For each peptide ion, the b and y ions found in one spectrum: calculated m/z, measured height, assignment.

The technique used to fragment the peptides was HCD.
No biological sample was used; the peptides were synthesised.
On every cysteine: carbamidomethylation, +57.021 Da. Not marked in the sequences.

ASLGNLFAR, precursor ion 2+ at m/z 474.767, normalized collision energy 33
BEGIN PEAKS
- 159.076: 9 (b2)
- 175.119: 9 (y1)
- 246.156: 7 (y2)
- 329.182: 1 (b4)
- 393.224: 22 (y3)
- 395.732: 1 (y7²⁺)
- 506.309: 14 (y4)
- 620.352: 19 (y5)
- 677.373: 100 (y6)
- 790.457: 29 (y7)
- 877.489: 6 (y8)
END PEAKS

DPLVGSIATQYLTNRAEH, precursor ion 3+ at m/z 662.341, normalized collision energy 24
BEGIN PEAKS
- 156.077: 12 (y1)
- 213.087: 8 (b2)
- 285.119: 1 (y2)
- 326.171: 36 (b3)
- 356.156: 1 (y3)
- 364.178: 1 (y6²⁺)
- 425.239: 19 (b4)
- 482.261: 4 (b5)
- 566.281: 1 (y9²⁺)
- 569.293: 2 (b6)
- 616.805: 3 (y10²⁺)
- 626.300: 2 (y5)
- 652.323: 9 (y11²⁺)
- 708.865: 3 (y12²⁺)
- 727.348: 3 (y6)
- 752.381: 8 (y13²⁺)
- 780.892: 100 (y14²⁺)
- 830.426: 38 (y15²⁺)
- 840.432: 2 (y7)
- 886.968: 9 (y16²⁺)
- 1003.496: 2 (y8)
- 1131.554: 1 (y9)
END PEAKS

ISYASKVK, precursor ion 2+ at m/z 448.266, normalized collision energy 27
BEGIN PEAKS
- 147.113: 5 (y1)
- 201.123: 40 (b2)
- 246.181: 4 (y2)
- 348.208: 25 (y6²⁺)
- 364.187: 3 (b3)
- 374.276: 3 (y3)
- 391.724: 20 (y7²⁺)
- 435.224: 2 (b4)
- 461.308: 19 (y4)
- 522.256: 1 (b5)
- 532.345: 38 (y5)
- 650.351: 1 (b6)
- 695.409: 90 (y6)
- 749.419: 3 (b7)
- 782.441: 100 (y7)
END PEAKS

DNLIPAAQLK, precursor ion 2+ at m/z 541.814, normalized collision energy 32
BEGIN PEAKS
- 147.113: 4 (y1)
- 230.077: 90 (b2)
- 260.197: 2 (y2)
- 314.195: 4 (y6²⁺)
- 343.161: 53 (b3)
- 388.255: 2 (y3)
- 456.245: 3 (b4)
- 459.293: 5 (y4)
- 530.330: 3 (y5)
- 627.382: 100 (y6)
- 740.466: 12 (y7)
- 823.431: 1 (b8)
- 853.551: 3 (y8)
END PEAKS

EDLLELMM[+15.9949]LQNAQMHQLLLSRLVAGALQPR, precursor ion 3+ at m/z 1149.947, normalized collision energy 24
BEGIN PEAKS
- 175.119: 7 (y1)
- 245.077: 6 (b2)
- 272.172: 41 (y2)
- 358.161: 41 (b3)
- 471.245: 25 (b4)
- 584.352: 28 (y5)
- 600.288: 50 (b5)
- 640.893: 32 (y12²⁺)
- 697.436: 29 (y13²⁺)
- 712.410: 11 (y7)
- 713.372: 61 (b6)
- 753.978: 18 (y14²⁺)
- 818.007: 29 (y15²⁺)
- 844.412: 39 (b7)
- 886.536: 42 (y16²⁺)
- 952.057: 22 (y17²⁺)
- 1016.086: 24 (y18²⁺)
- 1051.604: 37 (y19²⁺)
- 1104.531: 26 (b9)
- 1108.626: 76 (y20²⁺)
- 1172.655: 100 (y21²⁺)
- 1229.197: 60 (y22²⁺)
- 1232.590: 12 (b10)
- 1262.640: 13 (b21²⁺)
- 1302.715: 85 (y23²⁺)
- 1368.235: 66 (y24²⁺)
- 1368.716: 100 (b23²⁺)
- 1424.777: 40 (y25²⁺)
- 1489.298: 30 (y26²⁺)
END PEAKS

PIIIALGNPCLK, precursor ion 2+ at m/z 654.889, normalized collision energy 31
BEGIN PEAKS
- 147.113: 26 (y1)
- 211.144: 100 (b2)
- 260.197: 6 (y2)
- 324.228: 68 (b3)
- 437.312: 18 (b4)
- 508.349: 20 (b5)
- 517.280: 36 (y4)
- 621.433: 7 (b6)
- 631.323: 9 (y5)
- 688.345: 45 (y6)
- 801.429: 39 (y7)
- 872.466: 66 (y8)
- 985.550: 51 (y9)
- 1098.634: 43 (y10)
END PEAKS

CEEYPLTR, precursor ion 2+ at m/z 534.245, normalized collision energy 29
BEGIN PEAKS
- 175.119: 9 (y1)
- 243.655: 7 (y4²⁺)
- 276.167: 5 (y2)
- 290.081: 41 (b2)
- 325.187: 2 (y5²⁺)
- 389.251: 6 (y3)
- 419.123: 41 (b3)
- 486.303: 100 (y4)
- 582.186: 5 (b4)
- 649.367: 51 (y5)
- 778.409: 78 (y6)
- 907.452: 14 (y7)
END PEAKS

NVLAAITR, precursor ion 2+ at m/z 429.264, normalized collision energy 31
BEGIN PEAKS
- 175.119: 9 (y1)
- 214.119: 27 (b2)
- 276.167: 3 (y2)
- 327.203: 8 (b3)
- 389.251: 6 (y3)
- 398.240: 1 (b4)
- 460.288: 19 (y4)
- 531.325: 50 (y5)
- 644.409: 100 (y6)
- 743.477: 1 (y7)
END PEAKS

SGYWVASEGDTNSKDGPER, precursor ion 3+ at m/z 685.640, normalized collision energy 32
BEGIN PEAKS
- 175.119: 18 (y1)
- 308.124: 25 (b3)
- 401.214: 5 (y3)
- 451.720: 4 (y8²⁺)
- 458.236: 62 (y4)
- 494.203: 24 (b4)
- 502.244: 11 (y9²⁺)
- 559.757: 7 (y10²⁺)
- 573.263: 26 (y5)
- 588.268: 33 (y11²⁺)
- 593.272: 14 (b5)
- 652.789: 21 (y12²⁺)
- 696.305: 62 (y13²⁺)
- 731.824: 100 (y14²⁺)
- 781.358: 63 (y15²⁺)
- 788.390: 19 (y7)
- 874.398: 18 (y16²⁺)
- 902.433: 11 (y8)
- 1003.480: 14 (y9)
- 1118.507: 6 (y10)
- 1175.529: 20 (y11)
- 1304.571: 7 (y12)
- 1391.603: 7 (y13)
- 1462.641: 8 (y14)
END PEAKS

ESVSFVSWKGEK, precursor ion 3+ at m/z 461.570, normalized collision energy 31
BEGIN PEAKS
- 147.113: 11 (y1)
- 217.082: 4 (b2)
- 231.140: 1 (y4²⁺)
- 276.155: 1 (y2)
- 324.179: 3 (y5²⁺)
- 333.177: 23 (y3)
- 367.695: 15 (y6²⁺)
- 417.229: 30 (y7²⁺)
- 461.272: 23 (y4)
- 490.764: 21 (y8²⁺)
- 525.766: 3 (b9²⁺)
- 534.280: 48 (y9²⁺)
- 583.814: 4 (y10²⁺)
- 627.330: 2 (y11²⁺)
- 647.351: 20 (y5)
- 734.383: 100 (y6)
- 833.452: 52 (y7)
- 980.520: 5 (y8)
- 1067.552: 6 (y9)
END PEAKS